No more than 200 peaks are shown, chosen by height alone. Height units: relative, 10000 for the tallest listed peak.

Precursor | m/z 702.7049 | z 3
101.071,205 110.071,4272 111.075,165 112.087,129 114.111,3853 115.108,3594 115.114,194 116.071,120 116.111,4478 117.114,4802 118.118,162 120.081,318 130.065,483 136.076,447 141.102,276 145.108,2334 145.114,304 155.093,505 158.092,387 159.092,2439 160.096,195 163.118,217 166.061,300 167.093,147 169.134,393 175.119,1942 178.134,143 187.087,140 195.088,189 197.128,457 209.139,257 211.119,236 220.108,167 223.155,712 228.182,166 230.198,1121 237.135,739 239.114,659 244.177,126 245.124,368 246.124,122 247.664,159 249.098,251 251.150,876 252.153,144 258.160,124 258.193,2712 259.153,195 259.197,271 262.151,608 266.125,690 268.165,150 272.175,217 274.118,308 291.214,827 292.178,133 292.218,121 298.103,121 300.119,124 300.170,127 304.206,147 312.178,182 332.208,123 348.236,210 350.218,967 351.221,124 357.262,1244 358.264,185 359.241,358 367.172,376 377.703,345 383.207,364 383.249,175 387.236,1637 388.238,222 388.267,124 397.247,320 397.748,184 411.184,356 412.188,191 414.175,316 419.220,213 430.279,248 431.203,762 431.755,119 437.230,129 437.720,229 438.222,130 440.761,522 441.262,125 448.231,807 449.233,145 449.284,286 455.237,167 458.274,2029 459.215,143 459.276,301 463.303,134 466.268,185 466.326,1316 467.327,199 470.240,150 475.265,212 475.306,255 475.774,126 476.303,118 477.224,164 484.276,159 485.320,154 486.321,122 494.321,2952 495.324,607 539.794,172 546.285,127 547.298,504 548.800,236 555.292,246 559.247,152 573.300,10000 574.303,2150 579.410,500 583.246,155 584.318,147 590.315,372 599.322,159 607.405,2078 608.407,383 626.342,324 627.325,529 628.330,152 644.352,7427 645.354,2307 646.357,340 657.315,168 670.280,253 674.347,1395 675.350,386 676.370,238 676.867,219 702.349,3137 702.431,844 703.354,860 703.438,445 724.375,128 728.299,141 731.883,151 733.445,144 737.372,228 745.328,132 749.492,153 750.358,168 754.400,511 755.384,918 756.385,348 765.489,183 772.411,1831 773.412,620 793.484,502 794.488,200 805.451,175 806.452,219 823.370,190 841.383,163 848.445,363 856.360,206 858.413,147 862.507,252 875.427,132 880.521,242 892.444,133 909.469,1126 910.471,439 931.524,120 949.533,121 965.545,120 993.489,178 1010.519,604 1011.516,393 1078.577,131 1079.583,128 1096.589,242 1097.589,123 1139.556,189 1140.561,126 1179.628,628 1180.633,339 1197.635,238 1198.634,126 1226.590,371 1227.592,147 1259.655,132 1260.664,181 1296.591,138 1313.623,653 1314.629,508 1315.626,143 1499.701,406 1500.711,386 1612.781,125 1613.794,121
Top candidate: (itraq4)-LVHLWSSETHQPVWSR
Probability correct: 99%
Modified residues: an iTRAQ 4-plex tag on the N-terminus; Elemental formula: C94[13C]3H144N27[15N]O25; Theoretical neutral mass: 2105.0928 Da; Cleavages seen: 15 of 15; Source protein: Echinoderm microtubule-associated protein-like 2 (Eml2, Q7TNG5); Position in protein: 400-415; Neutral mass: 2105.093 Da
Fragment ions:
101.071,imm Q
110.071,imm H
111.075,imm H 13C
112.087,imm R-17
114.111,tag reporter
115.108,tag reporter
115.114,tag reporter
116.111,tag reporter
117.114,tag reporter
118.118,tag reporter 13C
145.108,whole tag
158.092,y1-17
159.092,imm W
160.096,imm W 13C
169.134,int PV-28
175.119,y1
197.128,int PV
209.139,int VH-28
211.119,int TH-28
223.155,int HL-28
230.198,a1
237.135,int VH
239.114,int TH
245.124,y2-17
246.124,int WS-28
247.664,b3(2+)
251.150,int HL
252.153,int HL 13C
258.193,b1
259.197,b1 13C
262.151,y2
266.125,int HQ
272.175,int LW-28
274.118,int WS
300.170,int LW
304.206,b4(2+)
350.218,int VHL
351.221,int VHL 13C
357.262,b2
358.264,b2 13C
367.172,int THQ
377.703,y6-18(2+)
383.207,int PVW
397.247,b5(2+)
397.748,b5(2+) 13C
431.203,y3-17
431.755,b6-18(2+)
437.230,int HLW
440.761,b6(2+)
441.262,b6(2+) 13C
448.231,y3
449.233,y3 13C
455.237,y7(2+)
466.326,a3
467.327,a3 13C
470.240,int PVWS
484.276,b7(2+)
494.321,b3
495.324,b3 13C
539.794,b8-18(2+)
547.298,y4
548.800,b8(2+)
579.410,a4
590.315,b9-18(2+)
599.322,b9(2+)
607.405,b4
608.407,b4 13C
626.342,y5-18
627.325,y5-17
628.330,y5-17 13C
644.352,y5
645.354,y5 13C
646.357,y5 13C2
657.315,y11(2+)
731.883,b11(2+)
750.358,y12(2+)
754.400,y6-18
755.384,y6-17
756.385,y6-17 13C
765.489,a5
772.411,y6
773.412,y6 13C
793.484,b5
794.488,b5 13C
862.507,b6-18
875.427,y14(2+)
880.521,b6
892.444,y7-17
909.469,y7
910.471,y7 13C
949.533,b7-18
993.489,y8-17
1010.519,y8
1011.516,y8 13C
1078.577,b8-18
1079.583,b8-18 13C
1096.589,b8
1097.589,b8 13C
1139.556,y9
1140.561,y9 13C
1179.628,b9-18
1180.633,b9-18 13C
1197.635,b9
1198.634,b9 13C
1226.590,y10
1227.592,y10 13C
1296.591,y11-17
1313.623,y11
1314.629,y11 13C
1315.626,y11 13C2
1499.701,y12
1500.711,y12 13C
1612.781,y13
1613.794,y13 13C

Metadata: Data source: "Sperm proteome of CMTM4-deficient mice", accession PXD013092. The sample material stems from Mus musculus. The sample: material: sperm; itraq mix: Cmtm4 knockout and wild type. Cleaved with trypsin. Spectrometer: Q Exactive.